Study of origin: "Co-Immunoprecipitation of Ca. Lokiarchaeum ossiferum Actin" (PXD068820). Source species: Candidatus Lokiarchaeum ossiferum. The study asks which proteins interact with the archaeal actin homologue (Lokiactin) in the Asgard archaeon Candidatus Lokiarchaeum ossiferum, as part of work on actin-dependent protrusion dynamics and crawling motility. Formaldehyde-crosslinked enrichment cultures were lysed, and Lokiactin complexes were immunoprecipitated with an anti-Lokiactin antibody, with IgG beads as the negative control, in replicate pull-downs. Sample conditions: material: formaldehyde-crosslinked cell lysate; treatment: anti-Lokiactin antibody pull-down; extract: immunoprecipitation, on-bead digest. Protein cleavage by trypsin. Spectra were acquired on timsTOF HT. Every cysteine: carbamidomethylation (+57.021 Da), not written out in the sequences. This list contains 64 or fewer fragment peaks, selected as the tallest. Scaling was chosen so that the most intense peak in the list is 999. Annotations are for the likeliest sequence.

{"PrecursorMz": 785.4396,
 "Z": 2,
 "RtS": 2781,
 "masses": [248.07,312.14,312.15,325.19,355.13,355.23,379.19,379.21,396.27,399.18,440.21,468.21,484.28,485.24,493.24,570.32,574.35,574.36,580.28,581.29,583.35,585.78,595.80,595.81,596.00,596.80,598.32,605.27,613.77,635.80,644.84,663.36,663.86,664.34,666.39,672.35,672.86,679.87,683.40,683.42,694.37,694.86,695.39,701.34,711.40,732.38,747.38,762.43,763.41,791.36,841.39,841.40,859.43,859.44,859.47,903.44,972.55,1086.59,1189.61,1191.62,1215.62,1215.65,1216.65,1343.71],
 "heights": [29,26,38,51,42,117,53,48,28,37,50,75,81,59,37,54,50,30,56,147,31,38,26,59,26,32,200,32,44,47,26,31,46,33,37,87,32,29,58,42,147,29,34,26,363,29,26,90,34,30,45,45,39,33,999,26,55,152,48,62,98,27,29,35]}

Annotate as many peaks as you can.
574.35: y6, 762.43: y8 +GM, 859.47: y9 +P, 972.55: y10 +I, 1086.59: y11 +N, 1215.65: y12 +E, 1343.71: y13 +Q, 672.35: y13 2+, 355.23: b3 +LIQ, 484.28: b4 +E, 598.32: b5 +N, 711.40: b6 +I, 581.29: b5-NH3, 694.37: b6-NH3, 570.32: a5, 683.40: a6, 325.19: int(NIP), 1216.65: y12 isotope

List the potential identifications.
1) LIQENIPGMGISVAK | secure

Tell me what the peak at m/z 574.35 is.
The signal at m/z 574.35 corresponds to y6, namely the last 6 residues (GISVAK), charge 1+.

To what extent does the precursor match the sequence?
The m/z should be 785.4371 in theory, so the error is +3.2 ppm.